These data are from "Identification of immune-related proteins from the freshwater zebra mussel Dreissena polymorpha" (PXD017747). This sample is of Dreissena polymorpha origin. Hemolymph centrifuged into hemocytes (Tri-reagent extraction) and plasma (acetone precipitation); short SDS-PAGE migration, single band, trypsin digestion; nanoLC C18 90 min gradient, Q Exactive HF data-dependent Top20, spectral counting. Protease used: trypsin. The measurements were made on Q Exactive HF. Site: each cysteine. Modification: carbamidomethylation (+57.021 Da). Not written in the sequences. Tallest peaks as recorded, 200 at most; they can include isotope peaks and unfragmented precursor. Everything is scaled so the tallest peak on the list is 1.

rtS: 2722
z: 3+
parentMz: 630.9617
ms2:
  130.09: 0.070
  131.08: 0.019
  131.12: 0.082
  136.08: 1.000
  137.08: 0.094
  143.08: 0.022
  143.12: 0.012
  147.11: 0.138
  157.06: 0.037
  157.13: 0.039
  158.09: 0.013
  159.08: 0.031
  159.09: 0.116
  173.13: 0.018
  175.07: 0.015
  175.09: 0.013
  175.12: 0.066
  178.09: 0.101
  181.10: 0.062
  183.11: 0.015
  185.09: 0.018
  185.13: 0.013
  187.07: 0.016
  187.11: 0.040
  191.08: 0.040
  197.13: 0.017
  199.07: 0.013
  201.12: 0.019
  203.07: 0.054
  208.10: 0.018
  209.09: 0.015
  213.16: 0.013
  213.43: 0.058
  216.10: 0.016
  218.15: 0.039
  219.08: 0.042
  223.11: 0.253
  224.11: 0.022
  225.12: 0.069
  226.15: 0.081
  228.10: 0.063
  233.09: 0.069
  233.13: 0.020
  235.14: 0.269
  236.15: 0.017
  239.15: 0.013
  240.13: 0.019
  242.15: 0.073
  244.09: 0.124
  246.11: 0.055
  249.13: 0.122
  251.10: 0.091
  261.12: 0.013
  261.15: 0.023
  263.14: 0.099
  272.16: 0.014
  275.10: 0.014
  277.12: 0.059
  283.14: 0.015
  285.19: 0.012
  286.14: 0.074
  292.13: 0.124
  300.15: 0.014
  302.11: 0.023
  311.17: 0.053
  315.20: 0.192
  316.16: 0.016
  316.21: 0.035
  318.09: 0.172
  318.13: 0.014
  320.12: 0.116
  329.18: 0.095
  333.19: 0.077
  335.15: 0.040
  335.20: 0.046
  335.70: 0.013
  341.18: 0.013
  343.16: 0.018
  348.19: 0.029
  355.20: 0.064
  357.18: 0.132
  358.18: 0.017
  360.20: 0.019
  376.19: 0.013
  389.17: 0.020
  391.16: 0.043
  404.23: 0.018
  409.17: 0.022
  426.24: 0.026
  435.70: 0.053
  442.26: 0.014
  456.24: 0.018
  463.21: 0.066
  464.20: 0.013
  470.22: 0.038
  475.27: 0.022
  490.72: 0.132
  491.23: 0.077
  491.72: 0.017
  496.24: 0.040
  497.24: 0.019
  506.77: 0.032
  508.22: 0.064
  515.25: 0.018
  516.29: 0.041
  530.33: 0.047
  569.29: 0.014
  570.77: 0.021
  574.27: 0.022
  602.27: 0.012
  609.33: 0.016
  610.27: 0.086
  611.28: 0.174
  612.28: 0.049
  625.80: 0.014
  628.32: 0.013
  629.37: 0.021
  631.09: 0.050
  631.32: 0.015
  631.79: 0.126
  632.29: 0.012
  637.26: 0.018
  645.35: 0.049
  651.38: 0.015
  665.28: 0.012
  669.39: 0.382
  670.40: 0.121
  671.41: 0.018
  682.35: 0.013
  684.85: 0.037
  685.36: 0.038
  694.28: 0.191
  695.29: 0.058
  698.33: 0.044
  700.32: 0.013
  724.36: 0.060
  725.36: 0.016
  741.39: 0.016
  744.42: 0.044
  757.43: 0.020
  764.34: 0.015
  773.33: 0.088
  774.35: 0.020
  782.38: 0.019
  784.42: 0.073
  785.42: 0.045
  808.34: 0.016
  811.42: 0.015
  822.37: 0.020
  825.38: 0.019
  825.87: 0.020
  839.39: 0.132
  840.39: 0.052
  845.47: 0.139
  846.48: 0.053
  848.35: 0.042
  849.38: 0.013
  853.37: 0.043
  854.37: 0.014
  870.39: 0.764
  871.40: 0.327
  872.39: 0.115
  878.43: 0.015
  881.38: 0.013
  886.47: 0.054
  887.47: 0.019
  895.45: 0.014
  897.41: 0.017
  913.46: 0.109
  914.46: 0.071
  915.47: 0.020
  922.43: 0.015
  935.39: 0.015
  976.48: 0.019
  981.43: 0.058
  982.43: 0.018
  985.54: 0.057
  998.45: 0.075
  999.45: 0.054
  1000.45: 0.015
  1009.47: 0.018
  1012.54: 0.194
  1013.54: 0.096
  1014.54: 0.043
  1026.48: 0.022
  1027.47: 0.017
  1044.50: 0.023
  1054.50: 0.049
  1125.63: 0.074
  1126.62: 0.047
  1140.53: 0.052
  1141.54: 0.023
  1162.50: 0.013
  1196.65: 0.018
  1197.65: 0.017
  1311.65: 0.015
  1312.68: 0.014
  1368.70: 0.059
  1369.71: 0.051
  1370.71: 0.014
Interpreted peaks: y1-NH3 130.09; imm Y 136.08; imm Y isotope 137.08; y1 147.11; imm W 159.09; b2-NH3 225.12; b2 242.15; b3-H2O 311.17; y2-NH3 316.16; b3 329.18; y2 333.19; y3 404.23; y4 475.27; y10++ 570.77; y11-H2O++ 625.80; y6 725.36; y13-NH3++ 773.33; y7 782.38; y14++ 825.38; y8 897.41; y10 1140.53; y10 isotope 1141.54
Peptide call: LQSMYQKDDGSYAAWK [90%]
Modified residues: none; Elemental formula: C84H123N21O27S; Backbone bonds with an ion: 10 of 15; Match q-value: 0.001; From protein: NTR domain-containing protein (DPMN_128611, A0A9D4JWL6); Species: Dreissena polymorpha; Neutral mass: 1889.863 Da; Order taken from the database: L1-Q2, M4-Q6, K7-D8, S11-Y12
Apparently also in the isolation window: YSSAIGDAIVEDPKEPAK [z=3] - y2 218.15; b2 251.10; y3 315.20; b4 409.17; y6 669.39; y7 784.42; b9 878.43; y8 913.46; y11 1196.65; y13 1368.70